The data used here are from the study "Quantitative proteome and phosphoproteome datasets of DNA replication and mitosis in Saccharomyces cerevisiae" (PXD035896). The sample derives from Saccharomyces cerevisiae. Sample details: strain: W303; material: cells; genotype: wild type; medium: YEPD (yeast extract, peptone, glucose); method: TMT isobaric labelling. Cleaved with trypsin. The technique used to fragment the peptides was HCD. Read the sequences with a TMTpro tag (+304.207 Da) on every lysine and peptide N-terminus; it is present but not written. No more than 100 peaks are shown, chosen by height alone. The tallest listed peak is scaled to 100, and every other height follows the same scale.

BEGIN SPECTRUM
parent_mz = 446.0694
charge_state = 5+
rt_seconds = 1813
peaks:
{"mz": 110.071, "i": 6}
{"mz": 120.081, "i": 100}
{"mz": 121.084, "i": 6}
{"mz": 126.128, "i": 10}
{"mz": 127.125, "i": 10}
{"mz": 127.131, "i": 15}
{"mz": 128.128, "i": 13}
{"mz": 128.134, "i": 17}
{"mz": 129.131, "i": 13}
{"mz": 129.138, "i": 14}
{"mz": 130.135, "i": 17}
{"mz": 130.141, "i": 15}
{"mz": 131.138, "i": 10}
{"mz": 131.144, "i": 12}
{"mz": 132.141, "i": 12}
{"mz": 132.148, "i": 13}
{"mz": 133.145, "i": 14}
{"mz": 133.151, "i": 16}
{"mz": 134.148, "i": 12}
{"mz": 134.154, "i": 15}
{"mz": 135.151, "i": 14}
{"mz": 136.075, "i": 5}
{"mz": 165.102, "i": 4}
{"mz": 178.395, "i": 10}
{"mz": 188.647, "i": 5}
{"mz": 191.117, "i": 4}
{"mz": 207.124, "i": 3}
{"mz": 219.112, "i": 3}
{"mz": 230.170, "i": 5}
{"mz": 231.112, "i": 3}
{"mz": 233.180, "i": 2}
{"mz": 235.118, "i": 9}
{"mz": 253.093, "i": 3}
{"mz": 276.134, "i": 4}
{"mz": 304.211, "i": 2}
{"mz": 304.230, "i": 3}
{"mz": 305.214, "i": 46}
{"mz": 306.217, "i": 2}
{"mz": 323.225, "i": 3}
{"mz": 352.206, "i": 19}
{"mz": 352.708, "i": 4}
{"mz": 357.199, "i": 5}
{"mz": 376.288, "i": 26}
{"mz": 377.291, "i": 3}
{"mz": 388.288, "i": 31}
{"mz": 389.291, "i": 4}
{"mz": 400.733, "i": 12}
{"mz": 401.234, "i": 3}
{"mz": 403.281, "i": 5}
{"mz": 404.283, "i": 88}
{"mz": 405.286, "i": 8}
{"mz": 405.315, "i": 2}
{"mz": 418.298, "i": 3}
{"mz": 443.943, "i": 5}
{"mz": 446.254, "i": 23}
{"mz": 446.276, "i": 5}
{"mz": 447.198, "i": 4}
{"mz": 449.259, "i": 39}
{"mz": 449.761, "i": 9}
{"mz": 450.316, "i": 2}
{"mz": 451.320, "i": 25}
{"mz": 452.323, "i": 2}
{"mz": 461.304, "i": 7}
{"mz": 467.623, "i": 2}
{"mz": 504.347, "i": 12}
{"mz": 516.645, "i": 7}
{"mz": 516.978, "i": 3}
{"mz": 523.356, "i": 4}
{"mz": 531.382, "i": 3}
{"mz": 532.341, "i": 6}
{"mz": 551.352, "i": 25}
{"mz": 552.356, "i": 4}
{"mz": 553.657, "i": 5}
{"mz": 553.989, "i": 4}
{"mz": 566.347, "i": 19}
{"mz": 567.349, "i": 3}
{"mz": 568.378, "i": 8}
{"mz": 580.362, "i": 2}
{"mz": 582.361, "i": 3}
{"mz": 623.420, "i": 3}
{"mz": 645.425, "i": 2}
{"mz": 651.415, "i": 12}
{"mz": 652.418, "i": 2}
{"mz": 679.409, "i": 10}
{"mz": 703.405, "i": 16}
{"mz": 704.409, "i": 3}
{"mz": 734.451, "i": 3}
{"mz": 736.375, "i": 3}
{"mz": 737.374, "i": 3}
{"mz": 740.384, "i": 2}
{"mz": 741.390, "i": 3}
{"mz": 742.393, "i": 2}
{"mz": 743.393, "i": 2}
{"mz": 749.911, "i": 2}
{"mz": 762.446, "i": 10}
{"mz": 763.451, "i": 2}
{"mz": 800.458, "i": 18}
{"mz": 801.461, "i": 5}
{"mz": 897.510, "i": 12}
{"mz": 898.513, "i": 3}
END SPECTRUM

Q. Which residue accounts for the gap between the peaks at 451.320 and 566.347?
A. The step is 115.027; aspartate (D) has residue mass 115.027 and matches it.

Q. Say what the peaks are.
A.
y1: 451.32
y2: 566.35
y3: 703.41
y3++: 352.21
y4: 800.46
y4++: 400.73
y5++: 449.26
y6+++: 443.94
y7+++: 467.62
y8+++: 516.65
b1: 404.28
b2: 551.35
b3: 679.41
b5: 897.51
a1: 376.29
a2: 523.36
a3: 651.42
internal FA-CO: 191.12
internal PH-CO: 207.12
internal FA: 219.11
internal PH: 235.12
internal HD: 253.09
internal FQ: 276.13
internal PPHD: 447.20
internal AK: 504.35
imm H: 110.07
imm F: 120.08
intact tag: 305.21
reporter: 126.13
reporter: 127.13
reporter: 127.13
reporter: 128.13
reporter: 128.13
reporter: 129.13
reporter: 129.14
reporter: 130.14
reporter: 130.14
reporter: 131.14
reporter: 131.14
reporter: 132.14
reporter: 132.15
reporter: 133.15
reporter: 133.15
reporter: 134.15
reporter: 134.15
reporter: 135.15
imm F iso1: 121.08
intact tag iso1: 306.22
y3++ iso1: 352.71
a1 iso1: 377.29
y4++ iso1: 401.23
b1 iso1: 405.29
y5++ iso1: 449.76
y1 iso1: 452.32
y8+++ iso1: 516.98
b2 iso1: 552.36
y2 iso1: 567.35
a3 iso1: 652.42
y3 iso1: 704.41
y4 iso1: 801.46
b5 iso1: 898.51

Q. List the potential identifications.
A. VFQFAKPPHDK, probability 99%

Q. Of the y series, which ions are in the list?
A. y1, y2, y3, y4, y5, y6, y7 and y8.

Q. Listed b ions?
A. b1, b2, b3 and b5.